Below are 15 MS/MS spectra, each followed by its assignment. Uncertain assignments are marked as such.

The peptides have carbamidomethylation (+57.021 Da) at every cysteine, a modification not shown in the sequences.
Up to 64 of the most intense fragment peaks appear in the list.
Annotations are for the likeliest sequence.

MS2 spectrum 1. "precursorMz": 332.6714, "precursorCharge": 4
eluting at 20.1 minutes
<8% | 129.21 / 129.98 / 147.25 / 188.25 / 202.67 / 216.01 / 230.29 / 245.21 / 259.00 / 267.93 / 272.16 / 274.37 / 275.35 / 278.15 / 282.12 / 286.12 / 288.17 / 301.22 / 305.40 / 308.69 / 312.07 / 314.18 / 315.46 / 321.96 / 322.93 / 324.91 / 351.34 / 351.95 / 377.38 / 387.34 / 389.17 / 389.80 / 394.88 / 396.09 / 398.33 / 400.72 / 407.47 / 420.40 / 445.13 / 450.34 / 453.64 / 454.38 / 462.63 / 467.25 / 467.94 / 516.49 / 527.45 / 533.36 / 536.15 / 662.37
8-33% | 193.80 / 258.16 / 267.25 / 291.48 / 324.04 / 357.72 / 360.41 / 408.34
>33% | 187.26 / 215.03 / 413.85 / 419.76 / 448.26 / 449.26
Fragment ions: y1 at 147.25; y2 at 275.35; y4++ at 267.25; y6++ at 360.41; y8++ at 467.25; y9+++ at 357.72; y10+++ at 419.76; b2 at 258.16; b7++ at 398.33
Proposed peptide: AWHTLADEEKK
Match probability: 0.99
Modified residues: none; Measured neutral mass: 1326.656 Da

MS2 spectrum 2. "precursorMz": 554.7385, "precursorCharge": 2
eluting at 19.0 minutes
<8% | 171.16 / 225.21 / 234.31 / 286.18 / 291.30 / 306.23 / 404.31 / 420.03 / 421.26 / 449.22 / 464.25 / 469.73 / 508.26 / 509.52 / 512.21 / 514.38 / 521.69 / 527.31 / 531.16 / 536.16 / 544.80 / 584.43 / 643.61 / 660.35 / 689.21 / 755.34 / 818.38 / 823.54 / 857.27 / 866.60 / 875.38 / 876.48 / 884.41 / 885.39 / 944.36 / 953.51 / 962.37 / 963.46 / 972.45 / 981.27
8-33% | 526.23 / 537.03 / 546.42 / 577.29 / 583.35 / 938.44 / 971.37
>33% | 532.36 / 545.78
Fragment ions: y4 at 583.35; y6 at 755.34; y7 at 884.41; y8 at 971.37; b2 at 225.21; b5 at 526.23; b7 at 875.38; b8 at 962.37; b5-H2O at 508.26; b8-H2O at 944.36; p-H2O++ at 545.78; b5 isotope at 527.31; y4 isotope at 584.43; b7 isotope at 876.48; y7 isotope at 885.39; b8 isotope at 963.46; y8 isotope at 972.45
Proposed peptide: HSEGDYWSK
Match probability: 0.99
Modified residues: none; Measured neutral mass: 1107.462 Da

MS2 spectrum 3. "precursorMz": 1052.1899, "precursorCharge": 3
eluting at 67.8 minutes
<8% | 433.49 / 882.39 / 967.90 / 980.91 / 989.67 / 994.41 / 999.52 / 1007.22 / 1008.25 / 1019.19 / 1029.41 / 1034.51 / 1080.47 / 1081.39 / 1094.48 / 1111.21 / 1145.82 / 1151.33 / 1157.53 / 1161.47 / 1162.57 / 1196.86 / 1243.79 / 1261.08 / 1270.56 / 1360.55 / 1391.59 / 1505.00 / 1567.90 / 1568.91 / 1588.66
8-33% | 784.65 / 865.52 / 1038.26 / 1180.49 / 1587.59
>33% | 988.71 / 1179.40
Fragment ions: y8 at 865.52; y9 at 994.41; y10 at 1157.53; y14 at 1567.90; y14++ at 784.65; y18++ at 988.71; y19++ at 1038.26; y20++ at 1094.48; b9 at 1080.47; b10 at 1179.40; b12 at 1391.59; b14 at 1587.59; b20++ at 1145.82; b9 isotope at 1081.39; b10 isotope at 1180.49; y14 isotope at 1568.91; b14 isotope at 1588.66
Proposed peptide: YGWIDQGFLVPDPVPAELYEPFGQFAAK
Match probability: 0.90
Modified residues: none; Measured neutral mass: 3153.548 Da

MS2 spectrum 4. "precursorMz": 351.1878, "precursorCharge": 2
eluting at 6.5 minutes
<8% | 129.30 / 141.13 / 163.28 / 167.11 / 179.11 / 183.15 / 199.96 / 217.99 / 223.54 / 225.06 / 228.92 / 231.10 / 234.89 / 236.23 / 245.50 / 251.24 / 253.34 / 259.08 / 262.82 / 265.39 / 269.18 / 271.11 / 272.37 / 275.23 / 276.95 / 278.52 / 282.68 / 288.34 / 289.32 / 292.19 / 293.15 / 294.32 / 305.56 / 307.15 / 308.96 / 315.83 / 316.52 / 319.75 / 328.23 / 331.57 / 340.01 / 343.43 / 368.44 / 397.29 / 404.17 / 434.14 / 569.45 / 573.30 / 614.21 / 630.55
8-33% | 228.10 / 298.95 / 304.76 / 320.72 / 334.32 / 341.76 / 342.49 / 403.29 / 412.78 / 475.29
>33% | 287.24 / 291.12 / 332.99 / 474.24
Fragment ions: y2 at 289.32; y3 at 403.29; y4 at 474.24; y5 at 573.30; y5++ at 287.24; b3 at 228.10; b4 at 298.95; p-H2O++ at 342.49; y3 isotope at 404.17; y4 isotope at 475.29
Proposed peptide: AGVANNR
Match probability: 0.95
Modified residues: none; Measured neutral mass: 700.361 Da

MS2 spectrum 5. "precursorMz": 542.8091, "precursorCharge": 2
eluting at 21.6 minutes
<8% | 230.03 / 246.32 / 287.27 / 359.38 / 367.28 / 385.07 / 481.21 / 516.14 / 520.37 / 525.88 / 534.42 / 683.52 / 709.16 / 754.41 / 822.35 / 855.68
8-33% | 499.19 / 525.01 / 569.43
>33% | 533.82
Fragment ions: y2 at 246.32; y3 at 359.38; y5 at 569.43; y6 at 683.52; y8 at 855.68; b5 at 516.14; b4-NH3 at 385.07; b5-NH3 at 499.19; b8-NH3 at 822.35; p-H2O++ at 533.82
Proposed peptide: QTTANPIIAR
Match probability: 0.99
Modified residues: none; Measured neutral mass: 1083.604 Da

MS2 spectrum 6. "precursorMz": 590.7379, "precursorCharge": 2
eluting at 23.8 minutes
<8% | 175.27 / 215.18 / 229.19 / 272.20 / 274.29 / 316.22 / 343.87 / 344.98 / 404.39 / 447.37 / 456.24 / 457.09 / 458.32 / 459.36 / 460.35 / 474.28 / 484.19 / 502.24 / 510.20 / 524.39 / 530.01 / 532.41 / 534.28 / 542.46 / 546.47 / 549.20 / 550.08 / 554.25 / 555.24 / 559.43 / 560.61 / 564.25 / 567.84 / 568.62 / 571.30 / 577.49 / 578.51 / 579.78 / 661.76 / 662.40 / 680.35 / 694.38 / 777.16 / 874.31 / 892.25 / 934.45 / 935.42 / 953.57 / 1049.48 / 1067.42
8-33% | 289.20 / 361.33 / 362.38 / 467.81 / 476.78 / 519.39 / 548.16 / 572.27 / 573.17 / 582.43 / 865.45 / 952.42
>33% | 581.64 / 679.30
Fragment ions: y2 at 289.20; y3 at 404.39; y4 at 519.39; y5 at 679.30; y6 at 865.45; y7 at 952.42; y7++ at 476.78; y8 at 1067.42; b2 at 229.19; b3 at 316.22; b5 at 662.40; b7 at 892.25; y7-H2O at 934.45; y7-H2O++ at 467.81; y8-H2O at 1049.48; b4-H2O at 484.19; b7-H2O at 874.31; p-H2O++ at 581.64; y5 isotope at 680.35; y7 isotope at 953.57
Proposed peptide: IDSWCDDNR
Match probability: 0.99
Modified residues: only the fixed ones; Protein match: Uncharacterized protein (BN1708_008734, A0A0G4N752); Measured neutral mass: 1179.461 Da

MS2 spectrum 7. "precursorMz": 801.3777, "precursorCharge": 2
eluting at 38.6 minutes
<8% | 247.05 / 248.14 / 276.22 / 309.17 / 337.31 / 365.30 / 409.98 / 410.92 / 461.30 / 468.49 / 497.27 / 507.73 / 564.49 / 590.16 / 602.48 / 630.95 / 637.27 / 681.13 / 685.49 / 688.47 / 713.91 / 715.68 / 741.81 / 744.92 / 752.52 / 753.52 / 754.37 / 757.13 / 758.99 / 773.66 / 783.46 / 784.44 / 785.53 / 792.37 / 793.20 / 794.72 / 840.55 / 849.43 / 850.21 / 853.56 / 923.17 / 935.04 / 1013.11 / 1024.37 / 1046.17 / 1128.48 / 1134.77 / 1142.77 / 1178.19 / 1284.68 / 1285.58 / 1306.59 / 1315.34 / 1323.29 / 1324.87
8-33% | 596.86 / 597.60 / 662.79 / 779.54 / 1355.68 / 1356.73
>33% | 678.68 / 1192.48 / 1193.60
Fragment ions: y4 at 461.30; y5 at 590.16; y11 at 1192.48; y11++ at 596.86; y12 at 1355.68; y12++ at 678.68; b2 at 247.05; b3 at 409.98; b8 at 849.43; p-H2O++ at 792.37; y12 isotope at 1356.73
Proposed peptide: VFYPGDAVYEAENK
Match probability: 0.99
Modified residues: none; Measured neutral mass: 1600.741 Da

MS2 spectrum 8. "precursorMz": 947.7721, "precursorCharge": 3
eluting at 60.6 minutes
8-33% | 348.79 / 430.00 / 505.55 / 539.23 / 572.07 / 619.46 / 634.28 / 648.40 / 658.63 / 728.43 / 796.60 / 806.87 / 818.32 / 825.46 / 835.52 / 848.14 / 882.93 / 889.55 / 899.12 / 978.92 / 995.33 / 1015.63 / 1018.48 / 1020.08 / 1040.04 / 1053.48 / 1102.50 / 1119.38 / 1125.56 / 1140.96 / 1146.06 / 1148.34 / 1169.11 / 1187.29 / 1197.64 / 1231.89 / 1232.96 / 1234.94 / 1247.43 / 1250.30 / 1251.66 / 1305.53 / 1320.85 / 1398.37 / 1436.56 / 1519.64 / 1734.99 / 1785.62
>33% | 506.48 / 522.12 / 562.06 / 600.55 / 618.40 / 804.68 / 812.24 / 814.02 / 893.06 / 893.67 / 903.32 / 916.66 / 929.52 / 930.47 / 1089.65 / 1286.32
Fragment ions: y15++ at 814.02; b10 at 1102.50; b21++ at 1125.56; b22++ at 1169.11; b24++ at 1305.53; b11-H2O at 1197.64
Proposed peptide: DIIQETSDSLLAGM(ox)DGWTTQASCIGR
Match probability: 0.60
Measured neutral mass: 2840.294 Da

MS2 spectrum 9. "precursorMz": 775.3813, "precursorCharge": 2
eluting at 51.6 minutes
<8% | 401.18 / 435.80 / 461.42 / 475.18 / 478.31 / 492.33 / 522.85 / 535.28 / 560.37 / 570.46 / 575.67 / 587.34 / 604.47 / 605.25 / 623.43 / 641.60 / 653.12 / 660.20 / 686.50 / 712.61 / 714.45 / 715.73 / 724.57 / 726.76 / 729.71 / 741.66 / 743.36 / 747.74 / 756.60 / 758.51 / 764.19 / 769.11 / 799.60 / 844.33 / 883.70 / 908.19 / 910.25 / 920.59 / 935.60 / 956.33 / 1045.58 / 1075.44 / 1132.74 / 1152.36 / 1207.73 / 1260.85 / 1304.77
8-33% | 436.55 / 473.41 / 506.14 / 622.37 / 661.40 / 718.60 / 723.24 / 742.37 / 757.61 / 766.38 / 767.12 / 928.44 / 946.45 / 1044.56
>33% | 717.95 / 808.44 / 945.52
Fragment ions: y5 at 535.28; y6 at 622.37; y7 at 808.44; y8 at 945.52; y8++ at 473.41; y9 at 1044.56; y9++ at 522.85; y10 at 1207.73; y11++ at 661.40; y12++ at 717.95; b4 at 506.14; b6 at 742.37; b7 at 928.44; b5-H2O at 587.34; a4 at 478.31; p-H2O++ at 766.38; y6 isotope at 623.43; b6 isotope at 743.36; y8 isotope at 946.45; y9 isotope at 1045.58
Proposed peptide: DLNYVHWSVFGGR
Match probability: 0.99
Modified residues: none; Measured neutral mass: 1548.748 Da

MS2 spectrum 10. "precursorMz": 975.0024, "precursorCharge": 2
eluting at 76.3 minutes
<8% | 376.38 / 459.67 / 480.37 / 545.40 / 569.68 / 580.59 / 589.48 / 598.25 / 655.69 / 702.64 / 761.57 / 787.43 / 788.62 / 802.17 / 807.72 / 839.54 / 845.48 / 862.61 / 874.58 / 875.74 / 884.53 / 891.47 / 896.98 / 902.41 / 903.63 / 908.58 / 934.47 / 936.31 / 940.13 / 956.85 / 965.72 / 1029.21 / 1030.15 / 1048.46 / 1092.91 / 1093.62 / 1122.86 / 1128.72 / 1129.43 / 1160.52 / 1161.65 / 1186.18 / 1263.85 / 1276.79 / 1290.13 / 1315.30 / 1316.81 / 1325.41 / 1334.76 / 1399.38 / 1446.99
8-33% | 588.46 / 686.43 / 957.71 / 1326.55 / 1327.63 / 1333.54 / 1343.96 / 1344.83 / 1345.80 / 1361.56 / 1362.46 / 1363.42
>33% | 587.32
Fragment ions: y4 at 376.38; y6 at 587.32; y7 at 686.43; y8 at 787.43; y9 at 902.41; y12 at 1276.79; y13 at 1333.54; y17++ at 839.54; b10 at 934.47; y9-H2O at 884.53; b7-H2O at 598.25; b14-H2O at 1344.83; y6 isotope at 588.46; y8 isotope at 788.62; b14-H2O isotope at 1345.80
Proposed peptide: TVAGSSLGFNIDTVPNTGAK
Match probability: 0.99
Modified residues: none; Measured neutral mass: 1947.990 Da

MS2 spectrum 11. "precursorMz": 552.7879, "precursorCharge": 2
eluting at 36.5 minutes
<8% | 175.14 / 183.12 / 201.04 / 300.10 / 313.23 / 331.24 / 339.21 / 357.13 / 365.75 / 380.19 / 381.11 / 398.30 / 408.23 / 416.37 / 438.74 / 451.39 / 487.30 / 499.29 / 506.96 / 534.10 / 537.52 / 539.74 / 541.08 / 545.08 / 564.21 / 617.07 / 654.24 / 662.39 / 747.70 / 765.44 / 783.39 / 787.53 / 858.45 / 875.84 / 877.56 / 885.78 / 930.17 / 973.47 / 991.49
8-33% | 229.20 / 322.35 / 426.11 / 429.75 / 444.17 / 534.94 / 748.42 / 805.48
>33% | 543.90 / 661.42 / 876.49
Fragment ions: y1 at 175.14; y3 at 451.39; y5 at 661.42; y5++ at 331.24; y6 at 748.42; y7 at 805.48; y8 at 876.49; y8++ at 438.74; y9 at 991.49; b2 at 229.20; b3 at 300.10; b4 at 357.13; b5 at 444.17; b7 at 654.24; b8 at 783.39; y6-H2O++ at 365.75; y8-H2O at 858.45; y8-H2O++ at 429.75; b4-H2O at 339.21; b5-H2O at 426.11; b8-H2O at 765.44; a2 at 201.04; y2 or y5-H2O++ at 322.35; p-H2O++ at 543.90; y5 isotope at 662.39; y8 isotope at 877.56
Proposed peptide: IDAGSPIEFR
Match probability: 0.99
Modified residues: none; Measured neutral mass: 1103.561 Da

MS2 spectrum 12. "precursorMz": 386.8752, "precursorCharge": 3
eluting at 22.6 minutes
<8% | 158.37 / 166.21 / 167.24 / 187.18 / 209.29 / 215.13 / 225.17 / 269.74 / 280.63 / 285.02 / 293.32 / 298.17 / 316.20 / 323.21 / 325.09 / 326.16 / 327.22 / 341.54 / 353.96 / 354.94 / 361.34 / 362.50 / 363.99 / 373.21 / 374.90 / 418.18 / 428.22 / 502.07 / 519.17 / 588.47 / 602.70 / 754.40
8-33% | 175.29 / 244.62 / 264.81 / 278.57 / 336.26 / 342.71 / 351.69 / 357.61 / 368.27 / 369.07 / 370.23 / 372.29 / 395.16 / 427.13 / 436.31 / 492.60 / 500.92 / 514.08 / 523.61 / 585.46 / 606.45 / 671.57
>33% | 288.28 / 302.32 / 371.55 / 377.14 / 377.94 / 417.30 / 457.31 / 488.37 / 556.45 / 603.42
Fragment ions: y1 at 175.29; y2 at 288.28; y3 at 417.30; y4 at 488.37; y5 at 603.42; y5++ at 302.32; y6++ at 351.69; b5 at 457.31; b6 at 556.45; b7 at 671.57; b7++ at 336.26; b8++ at 371.55; b9++ at 436.31; y3 isotope at 418.18
Proposed peptide: KDGGVVDAELR
Match probability: 0.99
Modified residues: none; Measured neutral mass: 1157.604 Da

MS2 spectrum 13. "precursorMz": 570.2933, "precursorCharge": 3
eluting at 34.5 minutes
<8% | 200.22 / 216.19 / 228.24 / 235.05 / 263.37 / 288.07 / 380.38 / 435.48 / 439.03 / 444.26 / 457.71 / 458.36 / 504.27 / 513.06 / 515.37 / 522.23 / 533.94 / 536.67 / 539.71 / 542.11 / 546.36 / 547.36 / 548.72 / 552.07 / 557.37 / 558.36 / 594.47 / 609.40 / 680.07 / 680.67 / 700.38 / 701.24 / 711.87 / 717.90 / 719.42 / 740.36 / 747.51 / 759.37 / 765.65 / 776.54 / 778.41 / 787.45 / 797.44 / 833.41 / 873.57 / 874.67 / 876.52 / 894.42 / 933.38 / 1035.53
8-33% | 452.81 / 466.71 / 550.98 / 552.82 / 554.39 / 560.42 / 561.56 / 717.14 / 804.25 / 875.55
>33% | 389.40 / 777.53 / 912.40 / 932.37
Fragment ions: y4 at 522.23; y5 at 609.40; y7 at 777.53; y7++ at 389.40; y8++ at 439.03; y13++ at 747.51; b2 at 216.19; b6 at 719.42; b7 at 833.41; b8 at 932.37; b8++ at 466.71; b9++ at 515.37; b10++ at 550.98; b11++ at 594.47; y7 isotope at 778.41; b8 isotope at 933.38
Proposed peptide: SKPQYDNVPASSFLR
Match probability: 0.99
Modified residues: none; Measured neutral mass: 1707.858 Da

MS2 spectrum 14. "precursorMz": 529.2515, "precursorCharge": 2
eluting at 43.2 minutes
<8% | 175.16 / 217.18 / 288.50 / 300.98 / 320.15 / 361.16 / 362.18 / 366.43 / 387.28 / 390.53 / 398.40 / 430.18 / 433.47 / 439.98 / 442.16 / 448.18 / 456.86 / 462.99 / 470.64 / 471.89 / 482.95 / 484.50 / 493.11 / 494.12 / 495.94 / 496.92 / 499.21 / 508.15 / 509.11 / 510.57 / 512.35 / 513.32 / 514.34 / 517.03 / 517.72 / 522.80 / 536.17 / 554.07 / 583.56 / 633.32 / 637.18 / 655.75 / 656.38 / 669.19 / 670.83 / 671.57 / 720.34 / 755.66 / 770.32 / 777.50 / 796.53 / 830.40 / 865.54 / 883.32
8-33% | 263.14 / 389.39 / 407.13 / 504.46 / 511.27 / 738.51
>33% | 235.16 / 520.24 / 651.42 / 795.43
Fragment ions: y1 at 175.16; y4 at 504.46; y5 at 651.42; y6 at 738.51; y7 at 795.43; y8++ at 471.89; b2 at 263.14; b3 at 320.15; b4 at 407.13; b7 at 770.32; b8 at 883.32; y6-H2O at 720.34; y7-H2O at 777.50; b5-H2O at 536.17; a2 at 235.16; y3 or y7-H2O++ at 389.39; p-H2O++ at 520.24; y7 isotope at 796.53
Proposed peptide: DFGSFDTLR
Match probability: 0.99
Modified residues: none; Measured neutral mass: 1056.488 Da

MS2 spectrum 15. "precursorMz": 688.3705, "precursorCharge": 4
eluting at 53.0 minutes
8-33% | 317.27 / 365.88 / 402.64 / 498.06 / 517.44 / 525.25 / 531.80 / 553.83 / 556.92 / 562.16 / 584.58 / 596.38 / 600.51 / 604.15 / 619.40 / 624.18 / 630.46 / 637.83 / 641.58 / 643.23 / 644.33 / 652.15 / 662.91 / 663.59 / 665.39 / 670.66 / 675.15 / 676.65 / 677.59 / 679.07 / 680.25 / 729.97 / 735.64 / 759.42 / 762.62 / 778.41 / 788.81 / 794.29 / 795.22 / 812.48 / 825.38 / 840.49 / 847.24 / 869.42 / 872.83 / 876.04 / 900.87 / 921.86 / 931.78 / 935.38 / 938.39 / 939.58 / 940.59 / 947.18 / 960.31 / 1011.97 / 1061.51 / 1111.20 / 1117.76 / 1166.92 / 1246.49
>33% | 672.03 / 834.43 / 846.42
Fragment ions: y3 at 317.27; y5 at 517.44; y6 at 630.46; y15++ at 788.81; y24+++ at 846.42; b5 at 562.16; b21++ at 1117.76; b24++ at 1246.49; y13-H2O++ at 672.03
Proposed peptide: TLPIHAEPPAFTDQSTTAEILVTGIK
Match probability: 0.90
Modified residues: none; Measured neutral mass: 2749.453 Da

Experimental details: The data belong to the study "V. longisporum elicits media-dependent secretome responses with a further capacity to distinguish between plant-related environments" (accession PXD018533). The sample analysed here came from Verticillium longisporum. Recorded for this sample: strain: Vl43; material: culture supernatant (exoproteome); medium: simulated xylem medium; time: 4 days in test medium after 4 days pre-culture. The proteins had been digested by trypsin. Instrument and fragmentation method: LTQ Orbitrap Velos, CID. MS2 resolution: low (0.5 m/z tolerance).